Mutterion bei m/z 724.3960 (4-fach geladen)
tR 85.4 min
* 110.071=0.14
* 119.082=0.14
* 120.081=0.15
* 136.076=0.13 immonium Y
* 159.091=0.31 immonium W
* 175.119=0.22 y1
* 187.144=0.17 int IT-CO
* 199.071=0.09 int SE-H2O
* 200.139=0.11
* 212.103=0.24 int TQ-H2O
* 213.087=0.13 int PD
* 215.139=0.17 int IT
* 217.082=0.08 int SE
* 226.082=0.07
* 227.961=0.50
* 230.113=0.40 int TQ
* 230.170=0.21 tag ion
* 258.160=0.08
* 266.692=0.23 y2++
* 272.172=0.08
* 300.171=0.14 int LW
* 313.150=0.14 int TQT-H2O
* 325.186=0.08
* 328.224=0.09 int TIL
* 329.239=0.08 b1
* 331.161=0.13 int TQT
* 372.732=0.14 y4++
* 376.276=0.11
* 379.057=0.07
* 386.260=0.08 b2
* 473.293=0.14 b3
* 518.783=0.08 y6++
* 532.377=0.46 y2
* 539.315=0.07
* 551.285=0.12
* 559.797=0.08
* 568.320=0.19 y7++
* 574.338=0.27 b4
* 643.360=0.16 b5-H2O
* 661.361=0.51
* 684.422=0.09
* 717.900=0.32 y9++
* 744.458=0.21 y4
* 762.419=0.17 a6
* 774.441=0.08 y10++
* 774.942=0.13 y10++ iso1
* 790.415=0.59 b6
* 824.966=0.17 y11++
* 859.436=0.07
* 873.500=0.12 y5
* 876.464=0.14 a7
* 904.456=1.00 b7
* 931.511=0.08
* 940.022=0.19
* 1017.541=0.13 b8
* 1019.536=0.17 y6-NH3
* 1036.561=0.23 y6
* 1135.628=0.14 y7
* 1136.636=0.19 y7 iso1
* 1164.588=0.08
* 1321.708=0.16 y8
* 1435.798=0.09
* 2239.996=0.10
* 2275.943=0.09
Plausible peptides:
* [TMT6plex]-VGSTSENITQTILWVYEPDK[TMT6plex]R	0.99
Modified residues: a TMT 6/10/11-plex tag on the N-terminus and a TMT 6/10/11-plex tag on K20 | Chemical formula: C124[13C]8H210N30[15N]2O40 | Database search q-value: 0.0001 | Order not shown by the fragments: S5-E6, T9-Q10, P18-D19

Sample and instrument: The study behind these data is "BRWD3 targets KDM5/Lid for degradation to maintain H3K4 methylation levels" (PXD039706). Source species: Drosophila melanogaster. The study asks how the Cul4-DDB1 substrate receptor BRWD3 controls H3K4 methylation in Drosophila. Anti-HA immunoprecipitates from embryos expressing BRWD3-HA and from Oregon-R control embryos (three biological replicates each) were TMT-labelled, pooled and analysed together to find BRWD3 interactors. Sample conditions: material: embryos; time: 18-24 h after egg laying; extract: anti-HA immunoprecipitation; mixed conditions: BRWD3-HA IP and Oregon-R control IP, 3 replicates each. The digest was prepared with trypsin. Instrument: Orbitrap Fusion; fragmentation: HCD.